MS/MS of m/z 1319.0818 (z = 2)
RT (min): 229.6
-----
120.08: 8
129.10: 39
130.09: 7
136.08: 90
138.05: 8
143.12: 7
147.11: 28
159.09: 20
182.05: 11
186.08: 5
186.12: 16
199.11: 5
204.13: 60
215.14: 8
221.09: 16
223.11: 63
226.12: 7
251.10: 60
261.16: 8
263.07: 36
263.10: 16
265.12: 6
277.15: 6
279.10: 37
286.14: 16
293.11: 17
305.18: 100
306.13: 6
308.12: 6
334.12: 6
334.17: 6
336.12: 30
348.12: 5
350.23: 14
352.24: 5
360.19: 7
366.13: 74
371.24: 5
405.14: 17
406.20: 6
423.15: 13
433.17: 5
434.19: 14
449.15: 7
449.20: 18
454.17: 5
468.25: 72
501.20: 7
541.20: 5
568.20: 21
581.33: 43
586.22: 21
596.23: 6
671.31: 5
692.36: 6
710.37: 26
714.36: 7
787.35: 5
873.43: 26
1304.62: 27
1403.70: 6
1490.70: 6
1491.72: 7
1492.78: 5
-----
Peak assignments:
129.10,y1-H2O
130.09,y1-NH3
136.08,Imm-Y
147.11,y1
159.09,Imm-W
186.12,y2-H2O
204.13,y2
215.14,internal TL
221.09,internal YG
223.11,a2
251.10,b2
263.07,internal DM(+15.99)
265.12,internal YT
277.15,internal LY
279.10,internal YD
286.14,internal GID
293.11,internal YE
305.18,y3
306.13,internal M(+15.99)W-CO
334.12,internal M(+15.99)W
334.17,internal YGI
336.12,internal DYG
348.12,b3-H2O
366.13,b3
406.20,internal LYE
433.17,internal GIDM(+15.99)
449.15,internal DM(+15.99)W
449.20,internal DYGI
468.25,y4
568.20,b5-H2O
581.33,y5
586.22,b5
692.36,y6-H2O
710.37,y6
873.43,y7
1304.62,y11
First choice: SYDYGIDM(+15.99)WSVGC(+57.02)TLYELYTGK - 95%
Backbone bonds with an ion: 11 of 21
Species: Homo sapiens
Observed mass: 2636.149 Da

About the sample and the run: The sample is from Homo sapiens. Conditions of this sample: material: peripheral blood mononuclear cells; treatment: untreated control; extract: nuclear proteins; method: Q Exactive LC-MS/MS. Proteins were subjected to digestion with trypsin. Acquired with HCD fragmentation.